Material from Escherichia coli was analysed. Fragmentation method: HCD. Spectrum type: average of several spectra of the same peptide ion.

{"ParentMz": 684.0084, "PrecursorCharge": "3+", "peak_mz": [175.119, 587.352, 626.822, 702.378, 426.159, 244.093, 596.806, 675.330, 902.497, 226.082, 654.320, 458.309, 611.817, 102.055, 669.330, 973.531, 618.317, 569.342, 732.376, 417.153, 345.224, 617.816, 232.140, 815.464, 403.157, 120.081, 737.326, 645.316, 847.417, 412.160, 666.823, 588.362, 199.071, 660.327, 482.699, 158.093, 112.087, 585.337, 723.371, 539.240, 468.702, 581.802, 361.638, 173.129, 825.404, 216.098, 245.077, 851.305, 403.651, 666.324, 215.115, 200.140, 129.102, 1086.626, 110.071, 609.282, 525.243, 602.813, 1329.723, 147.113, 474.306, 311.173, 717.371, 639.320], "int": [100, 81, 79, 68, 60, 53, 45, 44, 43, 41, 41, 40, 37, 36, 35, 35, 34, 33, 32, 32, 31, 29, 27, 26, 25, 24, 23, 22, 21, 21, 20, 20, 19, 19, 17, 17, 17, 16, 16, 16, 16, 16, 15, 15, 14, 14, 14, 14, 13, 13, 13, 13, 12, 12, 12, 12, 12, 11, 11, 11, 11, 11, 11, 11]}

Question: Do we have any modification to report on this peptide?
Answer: Yes, modified as follows: a potassium ion in place of a proton on E7.

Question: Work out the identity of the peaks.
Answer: 175.119 is y1, 587.352 is y5, 702.378 is y6, 244.093 is b2, 902.497 is y8, 226.082 is b2-H2O, 458.309 is y4, 102.055 is a1, 973.531 is y9, 569.342 is y5-H2O, 732.376 is y13²⁺, 345.224 is y3, 232.140 is y2, 815.464 is y7, 847.417 is y15²⁺, 588.362 is y5 isotope, 158.093 is y1-NH3, 112.087 is imm. R-NH3, 723.371 is y13-H2O²⁺, 216.098 is a2, 245.077 is internal-DE, 215.115 is y2-NH3

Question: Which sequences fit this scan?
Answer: ENITEPEILASLDELIGR with a potassium ion in place of a proton (+37.956 Da) (unlocalised)
Confidence in the match: 0.99

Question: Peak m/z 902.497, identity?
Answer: The ion observed at m/z 902.497 is y8. It represents the last 8 residues (SLDELIGR), charge 1+.

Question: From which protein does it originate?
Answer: Sulfite reductase [NADPH] hemoprotein beta-component (cysI, P17846), residues 520 to 537.